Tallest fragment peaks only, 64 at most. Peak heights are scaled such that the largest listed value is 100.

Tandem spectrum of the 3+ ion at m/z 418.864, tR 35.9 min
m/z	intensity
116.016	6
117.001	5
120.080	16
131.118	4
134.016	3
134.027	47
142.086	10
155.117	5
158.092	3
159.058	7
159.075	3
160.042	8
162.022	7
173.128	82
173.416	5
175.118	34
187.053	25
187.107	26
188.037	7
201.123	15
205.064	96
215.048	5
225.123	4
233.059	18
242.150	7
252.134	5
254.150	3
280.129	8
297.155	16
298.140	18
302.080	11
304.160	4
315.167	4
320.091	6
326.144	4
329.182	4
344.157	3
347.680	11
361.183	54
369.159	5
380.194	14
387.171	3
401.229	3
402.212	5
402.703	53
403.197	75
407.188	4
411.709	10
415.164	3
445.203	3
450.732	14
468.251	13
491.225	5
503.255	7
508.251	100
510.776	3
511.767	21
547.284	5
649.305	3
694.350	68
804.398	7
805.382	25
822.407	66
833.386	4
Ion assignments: y4 508.251 | a2 205.064 | int. SL-CO 173.128 | y6-NH3^2 403.197 | y5 694.350 | y6 822.407 | y3 361.183 | y6-H2O^2 402.703 | a1 134.027 | y1 175.118 | y6-NH3 805.382 | y8^2 511.767 | b2 233.059 | F immonium 120.080 | int. SL 201.123 | y7^2 468.251 | b3-H2O 302.080 | y5^2 347.680 | y6^2 411.709 | int. LQ 242.150 | y8-NH3^2 503.255 | y6-H2O 804.398 | b3 320.091 | y4-NH3 491.225 | y9^2 547.284 | b2-H2O 215.048 | y2 304.160 | int. QK(+58.01) 315.167 | int. SLQ 329.182 | y1-NH3 158.092 | b4-H2O 415.164 | int. AS 159.075 | y3-NH3 344.157
Leading candidate: C(+58.01)ASLQK(+58.01)FGER
Probability correct: 35%
Not ruled out: C(+58.01)ASIQK(+58.01)FGER - 35%
The sequence fits with Ile and with Leu.
Precursor neutral mass: 1253.570 Da

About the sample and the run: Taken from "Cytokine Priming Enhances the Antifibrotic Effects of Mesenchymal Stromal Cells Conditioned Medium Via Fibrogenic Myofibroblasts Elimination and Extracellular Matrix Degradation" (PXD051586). Sample origin: Homo sapiens. Conditions of this sample: strain: adipose-derived mesenchymal stromal cells; material: conditioned medium; treatment: none (resting); extract: proteins retained on 3 kDa filter. The proteins were cleaved with trypsin. The peptides were measured on Orbitrap Fusion.